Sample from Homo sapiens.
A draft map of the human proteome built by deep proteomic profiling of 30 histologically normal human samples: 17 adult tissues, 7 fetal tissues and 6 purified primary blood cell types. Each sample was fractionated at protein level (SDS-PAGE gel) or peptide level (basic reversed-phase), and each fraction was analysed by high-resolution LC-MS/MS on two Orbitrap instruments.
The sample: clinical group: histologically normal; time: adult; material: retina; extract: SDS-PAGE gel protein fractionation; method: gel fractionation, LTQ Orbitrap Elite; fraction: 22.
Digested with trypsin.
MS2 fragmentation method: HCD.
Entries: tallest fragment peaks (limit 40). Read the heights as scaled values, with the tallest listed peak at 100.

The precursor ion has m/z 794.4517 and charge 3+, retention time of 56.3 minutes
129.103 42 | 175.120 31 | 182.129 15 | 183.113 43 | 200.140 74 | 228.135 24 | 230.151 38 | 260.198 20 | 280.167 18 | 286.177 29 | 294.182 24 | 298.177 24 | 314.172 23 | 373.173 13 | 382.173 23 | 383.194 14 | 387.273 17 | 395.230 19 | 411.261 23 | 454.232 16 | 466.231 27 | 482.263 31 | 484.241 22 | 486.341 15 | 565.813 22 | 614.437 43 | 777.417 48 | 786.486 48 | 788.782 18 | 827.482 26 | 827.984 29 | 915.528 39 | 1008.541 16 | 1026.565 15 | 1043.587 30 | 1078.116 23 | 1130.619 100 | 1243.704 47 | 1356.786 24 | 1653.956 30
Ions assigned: {"y1": 175.120, "a2": 200.140, "b2": 228.135, "internal TK": 230.151, "internal PTV-H2O": 280.167, "internal PTV": 298.177, "internal GN[+0.9840]VT": 373.173, "b4-H2O": 382.173, "y3": 387.273, "internal PTVI": 411.261, "y4": 486.341, "y10++": 565.813, "y5": 614.437, "y7": 786.486, "precursor-NH3+++": 788.782, "y15++": 827.482, "y15++ 13C": 827.984, "y8": 915.528, "b10-NH3": 1008.541, "y9-NH3": 1026.565, "y9": 1043.587, "y10": 1130.619, "y11": 1243.704, "y12": 1356.786, "y15": 1653.956}
Proposed peptide: QVGN[+0.9840]VTKPTVIISQEGDKVVIR [90%]; Q[+0.9840]VGNVTKPTVIISQEGDKVVIR [5%]
Modifications: deamidation on N4
Chemical formula: C104H181N29O34
Calculated monoisotopic mass: 2380.3326 Da
Explained intensity: 67%
Backbone bonds with an ion: 12 of 21
Source protein: Fatty acid-binding protein, brain (FABP7, O15540)
Residues: 32-53
Protein's organism: Homo sapiens
Observed mass: 2380.333 Da